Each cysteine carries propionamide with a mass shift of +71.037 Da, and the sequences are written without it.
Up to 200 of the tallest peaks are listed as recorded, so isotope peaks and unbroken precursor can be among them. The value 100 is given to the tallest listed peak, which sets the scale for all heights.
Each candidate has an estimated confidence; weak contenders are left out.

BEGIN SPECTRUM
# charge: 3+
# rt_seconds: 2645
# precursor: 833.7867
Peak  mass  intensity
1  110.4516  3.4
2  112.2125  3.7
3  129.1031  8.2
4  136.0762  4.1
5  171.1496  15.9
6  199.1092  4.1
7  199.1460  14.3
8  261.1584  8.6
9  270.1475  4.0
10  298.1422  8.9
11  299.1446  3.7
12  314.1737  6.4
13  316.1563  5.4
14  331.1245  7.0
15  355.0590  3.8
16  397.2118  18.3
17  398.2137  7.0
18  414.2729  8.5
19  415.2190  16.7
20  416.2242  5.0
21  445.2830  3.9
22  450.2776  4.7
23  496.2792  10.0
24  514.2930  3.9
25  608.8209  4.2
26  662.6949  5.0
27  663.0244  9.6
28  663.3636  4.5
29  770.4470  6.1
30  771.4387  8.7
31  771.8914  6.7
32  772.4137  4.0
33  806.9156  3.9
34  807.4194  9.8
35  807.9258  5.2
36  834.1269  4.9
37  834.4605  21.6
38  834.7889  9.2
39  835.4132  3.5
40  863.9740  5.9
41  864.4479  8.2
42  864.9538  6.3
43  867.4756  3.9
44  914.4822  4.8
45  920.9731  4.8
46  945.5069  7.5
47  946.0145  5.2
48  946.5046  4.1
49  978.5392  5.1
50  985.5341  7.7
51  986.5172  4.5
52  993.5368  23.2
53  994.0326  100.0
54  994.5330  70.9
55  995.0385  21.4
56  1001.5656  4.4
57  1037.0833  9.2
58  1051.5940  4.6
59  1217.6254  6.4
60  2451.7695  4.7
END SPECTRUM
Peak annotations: 129.1031 (y(1)-H2O), 171.1496 (a(2)), 199.1460 (b(2)), 261.1584 (y(2)), 314.1737 (b(3)), 397.2118 (b(4)-H2O), 398.2137 (b(4)-H2O+i), 415.2190 (b(4)), 416.2242 (b(4)+i), 445.2830 (y(4)), 450.2776 (int(PPGVV)), 496.2792 (b(5)-H2O), 514.2930 (b(5)), 770.4470 (y(7)), 993.5368 (y(18)²⁺)
Match: VVDTVPPGVVFTSFHFPEVAINK
Posterior probability: 0.90
Molecular formula: C119H179N27O32
Calculated monoisotopic mass: 2498.3209 Da
Backbone bonds with an ion: 7 of 22
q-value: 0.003
Source protein: Formate dehydrogenase (NADP) alpha subunit (SAMN02745219_03250, A0A1M6LVE9)

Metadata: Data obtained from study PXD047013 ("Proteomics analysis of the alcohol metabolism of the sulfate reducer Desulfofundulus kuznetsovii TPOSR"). Sampled organism(s): Desulfofundulus sp. TPOSR. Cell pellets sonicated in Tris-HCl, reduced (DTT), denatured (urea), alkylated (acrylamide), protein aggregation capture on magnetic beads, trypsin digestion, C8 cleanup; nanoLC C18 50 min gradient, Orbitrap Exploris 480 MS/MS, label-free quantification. Sample details: strain: TPOSR (DSM 110707); genome: GCF_011393055.1; material: cells; treatment: lactate (20 mM) as electron donor; time: mid-exponential phase. The protease here was trypsin. Which instrument and fragmentation? Orbitrap Exploris 480 and HCD.